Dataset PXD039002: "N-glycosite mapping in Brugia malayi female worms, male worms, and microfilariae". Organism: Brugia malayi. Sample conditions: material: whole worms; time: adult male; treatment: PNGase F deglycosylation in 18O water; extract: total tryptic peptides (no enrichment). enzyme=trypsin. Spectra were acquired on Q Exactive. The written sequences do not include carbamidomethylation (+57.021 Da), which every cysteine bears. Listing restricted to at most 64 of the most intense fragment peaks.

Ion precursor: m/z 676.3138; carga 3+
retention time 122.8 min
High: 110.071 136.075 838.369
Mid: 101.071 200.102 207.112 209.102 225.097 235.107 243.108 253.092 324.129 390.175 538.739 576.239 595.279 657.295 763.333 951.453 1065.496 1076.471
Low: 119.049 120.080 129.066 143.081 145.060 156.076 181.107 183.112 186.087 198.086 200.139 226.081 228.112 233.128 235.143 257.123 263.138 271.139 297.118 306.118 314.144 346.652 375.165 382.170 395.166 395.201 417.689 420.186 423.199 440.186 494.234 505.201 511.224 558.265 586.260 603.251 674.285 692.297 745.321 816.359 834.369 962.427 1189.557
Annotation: [(390.175, "y3"), (505.201, "y4"), (576.239, "y5"), (838.369, "y7"), (951.453, "y8"), (1065.496, "y9"), (235.107, "b2"), (420.186, "b5"), (692.297, "b9"), (763.333, "b10"), (834.369, "b11"), (962.427, "b12"), (1076.471, "b13"), (1189.557, "b14"), (603.251, "b8-H2O"), (674.285, "b9-H2O"), (745.321, "b10-H2O"), (816.359, "b11-H2O"), (207.112, "a2"), (129.066, "AG internal"), (143.081, "AA internal"), (145.060, "GS internal"), (181.107, "HA-CO internal"), (186.087, "AGG internal"), (200.102, "AQ internal"), (209.102, "HA internal"), (225.097, "N[Deamidated]H-CO internal"), (235.143, "YV-CO internal"), (243.108, "QN internal"), (253.092, "N[Deamidated]H internal"), (257.123, "AGGA internal"), (263.138, "YV internal"), (271.139, "AAQ internal"), (314.144, "AQN internal"), (324.129, "AN[Deamidated]H internal"), (395.166, "AN[Deamidated]HA internal"), (423.199, "VAN[Deamidated]H internal"), (101.071, "imm Q"), (110.071, "imm H"), (136.075, "imm Y")]
Peptide matches: {"YAGGAGSGAAAQNLYVAN[Deamidated]HAY": "high"}
PTMs: deamidation on N18
Chemical formula: C89H127N25O30
Monoisotopic mass: 2025.9181 Da
Matched intensity: 78%
Backbone bonds with an ion: 11 of 20
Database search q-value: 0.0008
Protein: Fructose-bisphosphate aldolase (bma-aldo-1, A0A0H5S7G0)
Position in protein: 343-363
Protein's organism: Brugia malayi
Measured neutral mass: 2025.920 Da